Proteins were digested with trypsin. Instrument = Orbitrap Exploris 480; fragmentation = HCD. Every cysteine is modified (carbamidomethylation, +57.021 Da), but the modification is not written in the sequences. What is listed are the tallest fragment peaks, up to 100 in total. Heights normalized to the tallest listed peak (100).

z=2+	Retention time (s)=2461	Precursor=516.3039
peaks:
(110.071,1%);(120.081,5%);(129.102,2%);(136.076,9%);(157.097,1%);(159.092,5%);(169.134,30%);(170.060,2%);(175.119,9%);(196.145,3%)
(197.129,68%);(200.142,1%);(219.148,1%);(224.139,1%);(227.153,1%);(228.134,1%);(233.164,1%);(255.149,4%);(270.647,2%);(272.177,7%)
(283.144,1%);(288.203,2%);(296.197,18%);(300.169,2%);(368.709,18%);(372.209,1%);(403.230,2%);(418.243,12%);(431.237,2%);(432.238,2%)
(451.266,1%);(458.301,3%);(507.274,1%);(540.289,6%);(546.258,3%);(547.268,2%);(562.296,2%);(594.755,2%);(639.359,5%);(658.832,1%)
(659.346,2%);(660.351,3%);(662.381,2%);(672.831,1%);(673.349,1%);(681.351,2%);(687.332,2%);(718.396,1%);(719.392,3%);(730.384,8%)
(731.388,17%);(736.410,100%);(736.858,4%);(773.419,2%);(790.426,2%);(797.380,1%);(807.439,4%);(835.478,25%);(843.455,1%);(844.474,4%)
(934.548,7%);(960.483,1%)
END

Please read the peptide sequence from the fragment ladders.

Precursor (2+) at m/z 516.3039: neutral mass 1030.593 Da.

y series (read from the C-terminus; start 19.018, water plus a proton):
y1 175.119: +156.101 = R
y3 403.230: +228.111 = possibly D + L/I, or E + V, or M + P (order not shown)
y4 540.289: +137.059 = H
y5 639.359: +99.070 = V
y6 736.410: +97.051 = P
y7 835.478: +99.068 = V
y8 934.548: +99.070 = V
Delta (MH+ - last y): 97.05 = P

b ions read from the N-terminal end; the starting point is a proton (1.007):
b2 197.129: +196.122 = possibly P + V (order not shown)
b3 296.197: +99.068 = V

Combined: PVVPVH<228.111>R. These steps give only the mass of each gap.

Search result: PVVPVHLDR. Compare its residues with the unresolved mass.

LD weighs 228.111, for the gap of 228.111.
The whole peptide comes to 1030.592 Da, against 1030.593 measured.

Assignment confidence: 0.99
Peaks accounted for: 110.071: H immonium, 169.134: a2, 175.119: y1, 197.129: b2, 270.647: y4 2+, 296.197: b3, 368.709: y6 2+, 403.230: y3, 418.243: y7 2+, 540.289: y4, 562.296: int. PVHLD, 639.359: y5, 718.396: y6-H2O, 736.410: y6, 835.478: y7, 934.548: y8